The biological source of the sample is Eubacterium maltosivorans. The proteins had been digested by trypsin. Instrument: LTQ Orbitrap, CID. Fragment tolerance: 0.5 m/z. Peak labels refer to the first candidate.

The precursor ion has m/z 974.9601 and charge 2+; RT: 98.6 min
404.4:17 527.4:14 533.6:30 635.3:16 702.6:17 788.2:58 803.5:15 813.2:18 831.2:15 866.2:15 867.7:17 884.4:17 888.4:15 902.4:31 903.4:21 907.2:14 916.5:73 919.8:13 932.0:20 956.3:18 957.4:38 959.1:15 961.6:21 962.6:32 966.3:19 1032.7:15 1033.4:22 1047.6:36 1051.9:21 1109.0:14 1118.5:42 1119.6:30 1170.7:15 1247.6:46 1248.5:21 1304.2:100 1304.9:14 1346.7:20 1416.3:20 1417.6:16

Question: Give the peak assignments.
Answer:
y4 404.4
y8 788.2
y9 916.5
y10 1047.6
y11 1118.5
y12 1247.6
y13 1346.7
y16^2 867.7
b8 831.2
b9 902.4
b10 1033.4
b8-H2O 813.2
b9-H2O 884.4
precursor-H2O^2 966.3
b9 iso1 903.4
y11 iso1 1119.6
y12 iso1 1248.5

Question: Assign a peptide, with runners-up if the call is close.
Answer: TGGEEEVEAMKAALEAEGK, 99%

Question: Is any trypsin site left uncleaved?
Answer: Missed cleavage count: 1; located after K11.